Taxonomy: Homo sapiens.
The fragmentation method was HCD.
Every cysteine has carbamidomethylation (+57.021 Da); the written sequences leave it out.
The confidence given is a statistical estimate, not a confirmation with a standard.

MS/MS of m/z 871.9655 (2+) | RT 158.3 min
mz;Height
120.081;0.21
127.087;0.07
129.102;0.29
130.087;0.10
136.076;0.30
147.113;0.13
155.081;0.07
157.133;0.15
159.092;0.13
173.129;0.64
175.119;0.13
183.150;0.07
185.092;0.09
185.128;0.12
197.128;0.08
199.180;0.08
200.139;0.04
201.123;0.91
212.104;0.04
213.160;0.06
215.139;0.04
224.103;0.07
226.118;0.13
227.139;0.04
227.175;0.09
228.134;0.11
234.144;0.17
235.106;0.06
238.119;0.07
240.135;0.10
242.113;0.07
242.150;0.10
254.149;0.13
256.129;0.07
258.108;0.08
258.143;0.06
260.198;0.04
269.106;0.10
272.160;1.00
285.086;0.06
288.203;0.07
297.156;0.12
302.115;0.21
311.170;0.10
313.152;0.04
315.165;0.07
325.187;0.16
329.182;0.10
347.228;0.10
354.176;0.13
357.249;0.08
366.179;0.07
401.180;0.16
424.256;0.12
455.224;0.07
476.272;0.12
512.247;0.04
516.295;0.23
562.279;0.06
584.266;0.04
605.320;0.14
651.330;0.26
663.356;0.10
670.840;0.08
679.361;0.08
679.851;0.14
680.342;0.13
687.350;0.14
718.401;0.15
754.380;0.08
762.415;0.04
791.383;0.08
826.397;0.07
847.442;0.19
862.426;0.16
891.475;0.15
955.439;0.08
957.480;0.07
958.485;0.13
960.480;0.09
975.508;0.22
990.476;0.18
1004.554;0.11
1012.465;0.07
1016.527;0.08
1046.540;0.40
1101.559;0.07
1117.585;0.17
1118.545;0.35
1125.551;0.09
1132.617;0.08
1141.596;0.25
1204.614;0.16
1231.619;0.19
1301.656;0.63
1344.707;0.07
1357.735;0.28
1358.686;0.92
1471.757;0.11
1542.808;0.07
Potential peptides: {"TVALGPSAAQELEELSK": "confident, 99%"}
Formula: C75H127N19O28
Calculated mass: 1741.9098 Da
Mass error: +3.8 ppm
Explained intensity: 57%
Bonds covered: 15 of 16
Precursor neutral mass: 1741.916 Da
Fragment matches: b3 272.160 | y13 1358.686 | b2 201.123 | a2 173.129 | y12 1301.656 | y9 1046.540 | y1-H2O 129.102 | y12^2 651.330 | y8 975.508 | y7 847.442 | y2 234.144 | y10 1117.585 | y11 1204.614 | y6 718.401 | internal AL-CO 157.133 | y5 605.320 | y13^2 679.851 | b3-H2O 254.149 | y1 147.113 | y8-NH3 958.485 | b5-H2O 424.256 | y4 476.272 | internal AL 185.128 | y14 1471.757 | y1-NH3 130.087 | internal ALG 242.150 | y3 347.228 | internal PS 185.092 | y13-H2O^2 670.840 | internal QE 258.108 | y15 1542.808 | internal GPS 242.113 | internal PSA-H2O 238.119 | internal PSAAQ 455.224 | y8-H2O 957.480 | internal GP 155.081 | internal GP-CO 127.087 | internal GPS-H2O 224.103 | internal PSA 256.129 | internal GPSA 313.152 | internal PSAAQE 584.266